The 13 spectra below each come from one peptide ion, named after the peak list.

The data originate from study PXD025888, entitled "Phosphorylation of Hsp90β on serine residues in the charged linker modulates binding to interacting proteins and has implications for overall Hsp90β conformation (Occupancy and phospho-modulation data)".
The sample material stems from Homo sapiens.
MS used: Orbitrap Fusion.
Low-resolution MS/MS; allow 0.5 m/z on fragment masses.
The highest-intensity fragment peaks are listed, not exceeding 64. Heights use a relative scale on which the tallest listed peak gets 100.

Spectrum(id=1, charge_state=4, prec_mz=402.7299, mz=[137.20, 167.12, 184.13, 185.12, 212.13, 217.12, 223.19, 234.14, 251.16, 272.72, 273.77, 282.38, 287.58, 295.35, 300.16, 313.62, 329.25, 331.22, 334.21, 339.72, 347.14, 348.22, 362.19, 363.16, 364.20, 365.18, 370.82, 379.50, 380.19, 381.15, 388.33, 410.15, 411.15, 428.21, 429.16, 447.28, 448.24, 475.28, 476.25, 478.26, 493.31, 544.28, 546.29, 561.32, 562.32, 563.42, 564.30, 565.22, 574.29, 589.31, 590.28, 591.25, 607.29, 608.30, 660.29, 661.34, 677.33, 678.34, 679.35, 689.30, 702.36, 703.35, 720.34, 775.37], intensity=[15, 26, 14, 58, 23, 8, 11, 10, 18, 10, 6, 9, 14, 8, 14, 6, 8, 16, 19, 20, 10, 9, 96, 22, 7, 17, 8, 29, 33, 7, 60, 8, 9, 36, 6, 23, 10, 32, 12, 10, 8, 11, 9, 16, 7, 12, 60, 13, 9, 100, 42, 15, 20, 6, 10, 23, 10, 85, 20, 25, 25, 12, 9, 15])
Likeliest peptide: ELHINLIPNK(+8)QDR(+10)
Estimated probability: 0.99
PTMs: a heavy SILAC label on K10 and a heavy SILAC label on R13; Error: -0.3 ppm
Fragment matches: 185.12 y1 | 300.16 y2 | 428.21 y3 | 564.30 y4 | 678.34 y5 | 339.72 y5++ | 775.37 y6 | 388.33 y6++ | 380.19 b3 | 493.31 b4 | 607.29 b5 | 720.34 b6 | 167.12 y1-H2O | 410.15 y3-H2O | 411.15 y3-NH3 | 546.29 y4-H2O | 661.34 y5-NH3 | 362.19 b3-H2O | 589.31 b5-H2O | 702.36 b6-H2O | 475.28 b4-H2O or b12+++ | 363.16 b3-H2O isotope | 381.15 b3 isotope | 429.16 y3 isotope | 565.22 y4 isotope | 590.28 b5-H2O isotope | 608.30 b5 isotope | 679.35 y5 isotope | 703.35 b6-H2O isotope

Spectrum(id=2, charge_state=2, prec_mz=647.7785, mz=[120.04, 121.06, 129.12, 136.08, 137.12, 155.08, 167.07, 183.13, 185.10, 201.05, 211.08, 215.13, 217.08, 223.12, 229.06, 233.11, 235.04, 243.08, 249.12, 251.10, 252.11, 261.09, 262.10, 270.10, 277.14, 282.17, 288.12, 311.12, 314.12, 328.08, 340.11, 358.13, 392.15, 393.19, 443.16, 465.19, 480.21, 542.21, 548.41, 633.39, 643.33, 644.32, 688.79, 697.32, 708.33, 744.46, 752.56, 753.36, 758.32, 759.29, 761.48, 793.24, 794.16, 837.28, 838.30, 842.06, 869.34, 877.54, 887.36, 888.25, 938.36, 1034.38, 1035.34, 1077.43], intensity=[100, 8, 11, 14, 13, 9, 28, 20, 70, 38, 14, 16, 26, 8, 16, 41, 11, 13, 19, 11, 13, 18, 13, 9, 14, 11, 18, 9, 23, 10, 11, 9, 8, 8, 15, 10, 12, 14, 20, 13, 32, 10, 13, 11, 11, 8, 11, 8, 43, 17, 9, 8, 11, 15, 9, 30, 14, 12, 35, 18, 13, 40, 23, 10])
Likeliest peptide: EMFEDTVEER(+10)
Estimated probability: 0.99
PTMs: a heavy SILAC label on R10; Error: +0.2 ppm
Fragment matches: 185.10 y1 | 314.12 y2 | 443.16 y3 | 542.21 y4 | 643.33 y5 | 758.32 y6 | 887.36 y7 | 1034.38 y8 | 261.09 b2 | 167.07 y1-H2O | 869.34 y7-H2O | 243.08 b2-H2O | 233.11 a2 | 120.04 Imm-F | 644.32 y5 isotope | 759.29 y6 isotope | 888.25 y7 isotope | 1035.34 y8 isotope

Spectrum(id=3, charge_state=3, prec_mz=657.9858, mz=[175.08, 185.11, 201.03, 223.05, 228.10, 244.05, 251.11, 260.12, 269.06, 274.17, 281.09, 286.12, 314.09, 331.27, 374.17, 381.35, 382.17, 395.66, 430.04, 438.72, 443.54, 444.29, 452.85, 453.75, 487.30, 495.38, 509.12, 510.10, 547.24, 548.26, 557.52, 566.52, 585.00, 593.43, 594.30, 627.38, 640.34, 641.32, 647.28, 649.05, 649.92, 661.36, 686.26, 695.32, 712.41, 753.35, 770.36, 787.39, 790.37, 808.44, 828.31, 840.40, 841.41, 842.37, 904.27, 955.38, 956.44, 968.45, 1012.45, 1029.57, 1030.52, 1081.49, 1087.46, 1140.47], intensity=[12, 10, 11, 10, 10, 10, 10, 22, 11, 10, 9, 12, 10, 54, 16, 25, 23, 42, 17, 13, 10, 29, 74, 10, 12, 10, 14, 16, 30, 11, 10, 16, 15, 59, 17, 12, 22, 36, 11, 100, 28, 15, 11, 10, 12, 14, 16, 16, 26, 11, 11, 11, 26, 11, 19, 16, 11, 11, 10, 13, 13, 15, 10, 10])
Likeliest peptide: NR(+10)EHNENLNAEMQNLK(+8)
Estimated probability: 0.99
PTMs: a heavy SILAC label on R2 and a heavy SILAC label on K16; Error: +0.4 ppm
Fragment matches: 510.10 y4 | 641.32 y5 | 770.36 y6 | 841.41 y7 | 955.38 y8 | 281.09 b2 | 547.24 b4 | 274.17 b4++ | 661.36 b5 | 331.27 b5++ | 790.37 b6 | 395.66 b6++ | 904.27 b7 | 452.85 b7++ | 509.12 b8++ | 566.52 b9++ | 251.11 y2-NH3 | 753.35 y6-NH3 | 548.26 b4 isotope | 842.37 y7 isotope | 956.44 y8 isotope

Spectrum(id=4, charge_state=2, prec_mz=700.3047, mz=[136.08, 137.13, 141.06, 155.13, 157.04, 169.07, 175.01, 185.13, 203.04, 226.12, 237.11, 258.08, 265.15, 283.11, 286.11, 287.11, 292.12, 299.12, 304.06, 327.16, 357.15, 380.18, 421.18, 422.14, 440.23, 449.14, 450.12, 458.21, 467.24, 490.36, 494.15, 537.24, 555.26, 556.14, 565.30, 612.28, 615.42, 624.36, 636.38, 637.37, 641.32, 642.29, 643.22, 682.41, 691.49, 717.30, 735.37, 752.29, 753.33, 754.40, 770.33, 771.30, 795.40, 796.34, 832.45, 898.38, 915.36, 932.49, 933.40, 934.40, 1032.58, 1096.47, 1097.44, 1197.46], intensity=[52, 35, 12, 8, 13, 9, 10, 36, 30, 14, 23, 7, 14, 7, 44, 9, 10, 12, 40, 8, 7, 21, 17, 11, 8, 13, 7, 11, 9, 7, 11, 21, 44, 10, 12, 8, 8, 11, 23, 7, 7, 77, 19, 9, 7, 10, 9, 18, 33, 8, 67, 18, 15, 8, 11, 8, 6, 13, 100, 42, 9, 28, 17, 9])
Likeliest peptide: SDTYYQSPTGDR(+10)
Estimated probability: 0.99
PTMs: a heavy SILAC label on R12; Error: +1.5 ppm
Fragment matches: 185.13 y1 | 357.15 y3 | 458.21 y4 | 555.26 y5 | 642.29 y6 | 770.33 y7 | 933.40 y8 | 1096.47 y9 | 203.04 b2 | 304.06 b3 | 283.11 y2-NH3 | 440.23 y4-H2O | 537.24 y5-H2O | 752.29 y7-H2O | 753.33 y7-NH3 | 915.36 y8-H2O | 286.11 b3-H2O | 449.14 b4-H2O | 612.28 b5-H2O | 175.01 a2 | 467.24 b4 or y8++ | 1197.46 y10 or b11-H2O | 691.49 precursor-H2O++ | 136.08 Imm-Y | 556.14 y5 isotope | 643.22 y6 isotope | 754.40 y7-NH3 isotope | 771.30 y7 isotope | 934.40 y8 isotope | 1097.44 y9 isotope

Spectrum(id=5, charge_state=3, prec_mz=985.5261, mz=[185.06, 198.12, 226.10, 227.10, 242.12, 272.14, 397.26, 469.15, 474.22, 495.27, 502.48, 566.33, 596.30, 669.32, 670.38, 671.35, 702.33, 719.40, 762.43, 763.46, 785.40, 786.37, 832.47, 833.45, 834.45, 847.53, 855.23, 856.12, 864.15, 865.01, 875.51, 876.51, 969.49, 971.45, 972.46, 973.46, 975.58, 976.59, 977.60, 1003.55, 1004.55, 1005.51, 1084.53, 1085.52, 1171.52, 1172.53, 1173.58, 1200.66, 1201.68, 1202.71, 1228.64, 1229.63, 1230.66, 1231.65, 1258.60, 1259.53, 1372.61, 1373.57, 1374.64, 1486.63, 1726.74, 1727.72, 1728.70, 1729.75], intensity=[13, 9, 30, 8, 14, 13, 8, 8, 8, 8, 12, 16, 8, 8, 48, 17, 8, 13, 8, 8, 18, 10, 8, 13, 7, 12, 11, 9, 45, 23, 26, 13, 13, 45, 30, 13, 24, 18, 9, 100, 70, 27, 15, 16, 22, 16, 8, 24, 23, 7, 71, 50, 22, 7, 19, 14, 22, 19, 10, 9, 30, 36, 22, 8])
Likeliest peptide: AVQTR(+10)PVLQPQPGSLNSSIWDGSEVLR(+10)
Estimated probability: 0.99
PTMs: a heavy SILAC label on R5 and a heavy SILAC label on R27; Error: +1.4 ppm
Fragment matches: 185.06 y1 | 397.26 y3 | 670.38 y6 | 785.40 y7 | 971.45 y8 | 1084.53 y9 | 1171.52 y10 | 1258.60 y11 | 1372.61 y12 | 1726.74 y16 | 864.15 y16++ | 566.33 b5 | 762.43 b7 | 875.51 b8 | 1003.55 b9 | 502.48 b9++ | 1228.64 b11 | 1085.52 b20++ | 596.30 y5-NH3 | 847.53 a8 | 975.58 a9 | 1200.66 a11 | 671.35 y6 isotope | 786.37 y7 isotope | 876.51 b8 isotope | 972.46 y8 isotope | 1004.55 b9 isotope | 1172.53 y10 isotope | 1229.63 b11 isotope | 1259.53 y11 isotope | 1373.57 y12 isotope | 1727.72 y16 isotope

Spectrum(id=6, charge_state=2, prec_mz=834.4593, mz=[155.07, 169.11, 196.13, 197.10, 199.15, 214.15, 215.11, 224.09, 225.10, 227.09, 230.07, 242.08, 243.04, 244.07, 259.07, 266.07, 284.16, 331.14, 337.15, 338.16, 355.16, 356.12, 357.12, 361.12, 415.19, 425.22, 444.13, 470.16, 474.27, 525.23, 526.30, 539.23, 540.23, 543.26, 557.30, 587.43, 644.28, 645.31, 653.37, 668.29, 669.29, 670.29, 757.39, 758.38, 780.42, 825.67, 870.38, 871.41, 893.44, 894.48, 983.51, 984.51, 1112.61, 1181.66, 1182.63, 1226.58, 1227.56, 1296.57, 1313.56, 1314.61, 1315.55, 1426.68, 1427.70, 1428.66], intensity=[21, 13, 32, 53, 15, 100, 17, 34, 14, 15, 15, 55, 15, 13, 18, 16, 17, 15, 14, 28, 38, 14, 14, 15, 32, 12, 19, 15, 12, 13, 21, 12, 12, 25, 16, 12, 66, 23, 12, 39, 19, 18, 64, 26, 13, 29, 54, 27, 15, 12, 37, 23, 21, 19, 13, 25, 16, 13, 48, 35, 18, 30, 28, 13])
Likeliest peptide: QLLSNELLLTQMEK(+8)
Estimated probability: 0.99
PTMs: a heavy SILAC label on K14; Error: -0.9 ppm
Fragment matches: 155.07 y1 | 284.16 y2 | 415.19 y3 | 543.26 y4 | 644.28 y5 | 757.39 y6 | 870.38 y7 | 983.51 y8 | 1112.61 y9 | 1226.58 y10 | 1313.56 y11 | 1426.68 y12 | 242.08 b2 | 355.16 b3 | 266.07 y2-H2O | 525.23 y4-H2O | 1296.57 y11-NH3 | 224.09 b2-H2O | 337.15 b3-H2O | 338.16 b3-NH3 | 425.22 b4-NH3 | 539.23 b5-NH3 | 668.29 b6-NH3 | 780.42 b7-H2O | 893.44 b8-H2O | 214.15 a2 | 825.67 precursor-H2O++ | 645.31 y5 isotope | 669.29 b6-NH3 isotope | 758.38 y6 isotope | 871.41 y7 isotope | 984.51 y8 isotope | 1227.56 y10 isotope | 1314.61 y11 isotope | 1427.70 y12 isotope

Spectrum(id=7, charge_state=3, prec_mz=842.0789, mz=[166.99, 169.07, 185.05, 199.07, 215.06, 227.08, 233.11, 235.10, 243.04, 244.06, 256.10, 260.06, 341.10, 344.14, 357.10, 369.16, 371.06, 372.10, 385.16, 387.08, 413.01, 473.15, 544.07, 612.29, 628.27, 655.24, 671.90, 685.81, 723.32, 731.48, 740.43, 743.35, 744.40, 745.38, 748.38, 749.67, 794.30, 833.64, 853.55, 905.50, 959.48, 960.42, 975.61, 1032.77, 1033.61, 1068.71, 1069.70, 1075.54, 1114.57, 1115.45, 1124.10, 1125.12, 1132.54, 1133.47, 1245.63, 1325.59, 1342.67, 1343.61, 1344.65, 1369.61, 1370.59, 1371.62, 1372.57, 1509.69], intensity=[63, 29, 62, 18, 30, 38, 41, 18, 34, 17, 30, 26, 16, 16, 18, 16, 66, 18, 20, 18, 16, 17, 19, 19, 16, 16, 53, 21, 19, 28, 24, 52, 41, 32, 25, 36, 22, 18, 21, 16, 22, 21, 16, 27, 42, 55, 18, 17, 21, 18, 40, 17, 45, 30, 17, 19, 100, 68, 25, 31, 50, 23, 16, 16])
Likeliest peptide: EMQADDELLHPLGPDDK(+8)NIETK(+8)
Estimated probability: 0.99
PTMs: a heavy SILAC label on K17 and a heavy SILAC label on K22; Error: +0.6 ppm
Fragment matches: 256.10 y2 | 385.16 y3 | 612.29 y5 | 748.38 y6 | 1075.54 y9 | 1132.54 y10 | 1245.63 y11 | 1342.67 y12 | 671.90 y12++ | 740.43 y13++ | 853.55 y15++ | 975.61 y17++ | 1068.71 y19++ | 1114.57 y10-H2O | 243.04 b2-H2O | 371.06 b3-H2O | 233.11 a2 | 731.48 y6-NH3 or y13-H2O++ | 1115.45 y10-H2O isotope | 1133.47 y10 isotope | 1343.61 y12 isotope

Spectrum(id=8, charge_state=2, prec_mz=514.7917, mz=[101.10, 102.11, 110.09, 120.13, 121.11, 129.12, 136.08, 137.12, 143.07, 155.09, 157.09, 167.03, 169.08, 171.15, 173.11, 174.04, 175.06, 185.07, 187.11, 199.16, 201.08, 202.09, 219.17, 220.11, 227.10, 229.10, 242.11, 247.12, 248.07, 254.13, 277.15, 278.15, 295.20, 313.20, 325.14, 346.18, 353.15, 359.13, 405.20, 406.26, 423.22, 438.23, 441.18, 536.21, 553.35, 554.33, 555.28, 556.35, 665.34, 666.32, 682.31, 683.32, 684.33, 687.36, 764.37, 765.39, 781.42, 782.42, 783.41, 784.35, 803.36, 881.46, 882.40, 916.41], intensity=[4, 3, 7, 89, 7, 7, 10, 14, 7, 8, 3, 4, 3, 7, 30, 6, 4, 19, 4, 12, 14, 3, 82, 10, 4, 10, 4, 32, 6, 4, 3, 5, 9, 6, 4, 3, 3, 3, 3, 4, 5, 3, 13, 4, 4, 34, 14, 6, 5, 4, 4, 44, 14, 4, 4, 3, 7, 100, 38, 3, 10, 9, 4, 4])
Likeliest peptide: FVVELQQR(+10)
Estimated probability: 0.99
PTMs: a heavy SILAC label on R8; Error: -0.1 ppm
Fragment matches: 185.07 y1 | 313.20 y2 | 441.18 y3 | 554.33 y4 | 683.32 y5 | 782.42 y6 | 881.46 y7 | 247.12 b2 | 346.18 b3 | 167.03 y1-H2O | 295.20 y2-H2O | 423.22 y3-H2O | 665.34 y5-H2O | 764.37 y6-H2O | 229.10 b2-H2O | 219.17 a2 | 555.28 y4 isotope | 684.33 y5 isotope | 783.41 y6 isotope | 882.40 y7 isotope

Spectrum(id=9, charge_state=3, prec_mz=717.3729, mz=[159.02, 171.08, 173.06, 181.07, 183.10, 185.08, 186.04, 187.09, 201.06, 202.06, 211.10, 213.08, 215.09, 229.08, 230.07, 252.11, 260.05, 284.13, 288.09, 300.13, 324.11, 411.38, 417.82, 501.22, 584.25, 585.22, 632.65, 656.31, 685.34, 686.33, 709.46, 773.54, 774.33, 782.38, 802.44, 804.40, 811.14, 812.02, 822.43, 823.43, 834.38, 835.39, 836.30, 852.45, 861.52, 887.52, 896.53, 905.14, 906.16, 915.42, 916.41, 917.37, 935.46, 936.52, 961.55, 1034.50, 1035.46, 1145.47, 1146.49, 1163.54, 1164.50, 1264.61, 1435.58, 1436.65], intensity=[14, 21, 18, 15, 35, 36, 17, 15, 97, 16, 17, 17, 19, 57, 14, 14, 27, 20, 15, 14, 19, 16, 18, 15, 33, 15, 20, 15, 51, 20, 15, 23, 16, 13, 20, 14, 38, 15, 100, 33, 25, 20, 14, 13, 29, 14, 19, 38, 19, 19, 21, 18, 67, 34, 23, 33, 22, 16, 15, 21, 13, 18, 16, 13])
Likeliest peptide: EVLSTGQGNTEVIHTGTLQR(+10)
Estimated probability: 0.99
PTMs: a heavy SILAC label on R20; Error: -1.6 ppm
Fragment matches: 185.08 y1 | 584.25 y5 | 685.34 y6 | 822.43 y7 | 935.46 y8 | 1034.50 y9 | 1163.54 y10 | 1264.61 y11 | 632.65 y11++ | 1435.58 y13 | 782.38 y14++ | 811.14 y15++ | 861.52 y16++ | 905.14 y17++ | 961.55 y18++ | 229.08 b2 | 804.40 y7-H2O | 709.46 y13-H2O++ | 773.54 y14-H2O++ | 852.45 y16-H2O++ | 211.10 b2-H2O | 324.11 b3-H2O | 201.06 a2 | 585.22 y5 isotope | 686.33 y6 isotope | 823.43 y7 isotope | 936.52 y8 isotope | 1035.46 y9 isotope | 1164.50 y10 isotope | 1436.65 y13 isotope

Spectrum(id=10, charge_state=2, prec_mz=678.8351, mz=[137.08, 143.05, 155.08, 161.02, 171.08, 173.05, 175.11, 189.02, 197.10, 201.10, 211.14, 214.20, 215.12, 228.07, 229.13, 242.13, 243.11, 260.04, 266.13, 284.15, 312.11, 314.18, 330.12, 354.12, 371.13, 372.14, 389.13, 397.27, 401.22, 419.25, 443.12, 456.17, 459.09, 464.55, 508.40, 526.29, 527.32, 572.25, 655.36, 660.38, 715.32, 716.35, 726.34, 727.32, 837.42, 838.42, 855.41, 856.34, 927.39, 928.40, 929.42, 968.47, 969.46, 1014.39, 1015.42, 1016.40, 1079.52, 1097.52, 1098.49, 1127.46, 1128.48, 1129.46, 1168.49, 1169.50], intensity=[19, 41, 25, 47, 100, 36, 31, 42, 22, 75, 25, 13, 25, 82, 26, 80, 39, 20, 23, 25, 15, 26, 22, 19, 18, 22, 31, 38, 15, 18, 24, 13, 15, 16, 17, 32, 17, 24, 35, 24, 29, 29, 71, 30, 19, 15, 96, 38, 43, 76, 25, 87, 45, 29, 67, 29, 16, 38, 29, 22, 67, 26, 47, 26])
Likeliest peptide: STAELEAEELEK(+8)
Estimated probability: 0.99
PTMs: a heavy SILAC label on K12; Error: +0.7 ppm
Fragment matches: 155.08 y1 | 284.15 y2 | 397.27 y3 | 526.29 y4 | 655.36 y5 | 726.34 y6 | 855.41 y7 | 968.47 y8 | 1097.52 y9 | 1168.49 y10 | 189.02 b2 | 260.04 b3 | 389.13 b4 | 137.08 y1-H2O | 266.13 y2-H2O | 837.42 y7-H2O | 1079.52 y9-H2O | 171.08 b2-H2O | 242.13 b3-H2O | 371.13 b4-H2O | 372.14 b4-NH3 | 161.02 a2 | 727.32 y6 isotope | 856.34 y7 isotope | 969.46 y8 isotope | 1098.49 y9 isotope | 1169.50 y10 isotope

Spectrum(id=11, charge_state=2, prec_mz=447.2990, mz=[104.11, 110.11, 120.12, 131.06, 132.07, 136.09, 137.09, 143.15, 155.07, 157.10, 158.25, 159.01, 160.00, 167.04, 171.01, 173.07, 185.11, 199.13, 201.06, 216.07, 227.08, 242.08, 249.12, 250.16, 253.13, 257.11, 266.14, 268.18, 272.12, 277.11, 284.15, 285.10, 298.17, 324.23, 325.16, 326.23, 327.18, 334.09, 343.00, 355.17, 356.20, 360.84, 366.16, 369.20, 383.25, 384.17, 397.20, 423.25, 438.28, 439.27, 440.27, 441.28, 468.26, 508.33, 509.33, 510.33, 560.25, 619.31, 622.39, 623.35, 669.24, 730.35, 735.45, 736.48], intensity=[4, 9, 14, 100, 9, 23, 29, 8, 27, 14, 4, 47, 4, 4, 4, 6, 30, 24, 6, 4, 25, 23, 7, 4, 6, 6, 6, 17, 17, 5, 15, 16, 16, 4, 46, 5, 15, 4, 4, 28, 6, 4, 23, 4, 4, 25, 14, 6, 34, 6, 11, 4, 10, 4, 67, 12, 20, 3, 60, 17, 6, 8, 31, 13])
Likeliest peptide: SALLALGLK(+8)
Estimated probability: 0.99
PTMs: a heavy SILAC label on K9; Error: -0.3 ppm
Fragment matches: 155.07 y1 | 268.18 y2 | 325.16 y3 | 509.33 y5 | 622.39 y6 | 735.45 y7 | 159.01 b2 | 272.12 b3 | 137.09 y1-H2O | 131.06 a2 | 510.33 y5 isotope | 623.35 y6 isotope | 736.48 y7 isotope

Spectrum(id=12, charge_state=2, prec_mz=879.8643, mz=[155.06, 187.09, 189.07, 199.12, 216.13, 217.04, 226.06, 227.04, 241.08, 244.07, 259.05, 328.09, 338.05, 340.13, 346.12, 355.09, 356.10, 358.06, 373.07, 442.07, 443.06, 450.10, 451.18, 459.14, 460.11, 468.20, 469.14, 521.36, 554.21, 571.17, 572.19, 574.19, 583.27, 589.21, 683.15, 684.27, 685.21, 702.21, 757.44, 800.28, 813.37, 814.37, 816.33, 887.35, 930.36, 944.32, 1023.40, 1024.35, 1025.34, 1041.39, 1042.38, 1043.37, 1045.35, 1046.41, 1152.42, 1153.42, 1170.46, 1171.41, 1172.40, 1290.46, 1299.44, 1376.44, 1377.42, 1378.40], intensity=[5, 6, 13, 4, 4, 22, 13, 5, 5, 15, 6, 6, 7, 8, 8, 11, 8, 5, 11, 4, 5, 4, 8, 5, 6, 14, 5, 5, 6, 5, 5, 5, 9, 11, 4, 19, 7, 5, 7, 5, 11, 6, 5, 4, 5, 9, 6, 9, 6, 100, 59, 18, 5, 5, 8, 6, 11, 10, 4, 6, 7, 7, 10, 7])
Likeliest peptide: SEENEEPMETDQNAK(+8)
Estimated probability: 0.99
PTMs: a heavy SILAC label on K15; Error: -0.1 ppm
Fragment matches: 155.06 y1 | 226.06 y2 | 340.13 y3 | 468.20 y4 | 583.27 y5 | 684.27 y6 | 813.37 y7 | 944.32 y8 | 1041.39 y9 | 521.36 y9++ | 1170.46 y10 | 1299.44 y11 | 217.04 b2 | 346.12 b3 | 460.11 b4 | 589.21 b5 | 450.10 y4-H2O | 451.18 y4-NH3 | 1023.40 y9-H2O | 1024.35 y9-NH3 | 1152.42 y10-H2O | 199.12 b2-H2O | 328.09 b3-H2O | 442.07 b4-H2O | 443.06 b4-NH3 | 571.17 b5-H2O | 572.19 b5-NH3 | 189.07 a2 | 469.14 y4 isotope | 685.21 y6 isotope | 814.37 y7 isotope | 1025.34 y9-NH3 isotope | 1042.38 y9 isotope | 1171.41 y10 isotope

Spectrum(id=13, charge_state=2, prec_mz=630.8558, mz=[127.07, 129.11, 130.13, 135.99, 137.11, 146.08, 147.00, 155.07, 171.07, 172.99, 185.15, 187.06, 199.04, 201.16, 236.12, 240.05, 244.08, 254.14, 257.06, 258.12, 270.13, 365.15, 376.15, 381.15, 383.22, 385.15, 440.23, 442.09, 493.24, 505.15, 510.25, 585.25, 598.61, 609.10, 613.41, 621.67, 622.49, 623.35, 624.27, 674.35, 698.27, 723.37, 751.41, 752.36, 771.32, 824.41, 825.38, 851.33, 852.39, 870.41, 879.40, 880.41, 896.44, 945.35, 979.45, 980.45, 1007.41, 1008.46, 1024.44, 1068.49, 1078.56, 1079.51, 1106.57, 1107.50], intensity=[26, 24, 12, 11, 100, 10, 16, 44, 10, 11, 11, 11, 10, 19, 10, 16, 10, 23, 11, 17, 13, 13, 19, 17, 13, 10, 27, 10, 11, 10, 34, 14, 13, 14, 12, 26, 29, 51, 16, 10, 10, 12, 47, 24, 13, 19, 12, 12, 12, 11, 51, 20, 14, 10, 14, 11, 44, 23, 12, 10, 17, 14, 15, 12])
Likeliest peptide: R(+10)VDELQQQVK(+8)
Estimated probability: 0.99
PTMs: a heavy SILAC label on R1 and a heavy SILAC label on K10; Error: +1.4 ppm
Fragment matches: 155.07 y1 | 254.14 y2 | 751.41 y6 | 880.41 y7 | 381.15 b3 | 623.35 b5 | 879.40 b7 | 1007.41 b8 | 1106.57 b9 | 137.11 y1-H2O | 236.12 y2-H2O | 365.15 y3-NH3 | 723.37 a6 | 979.45 a8 | 1078.56 a9 | 376.15 y6++ or b6++ | 493.24 y4-NH3 or b4-NH3 | 510.25 y4 or b4 | 621.67 precursor-H2O++ | 624.27 b5 isotope | 752.36 y6 isotope | 1008.46 b8 isotope | 1107.50 b9 isotope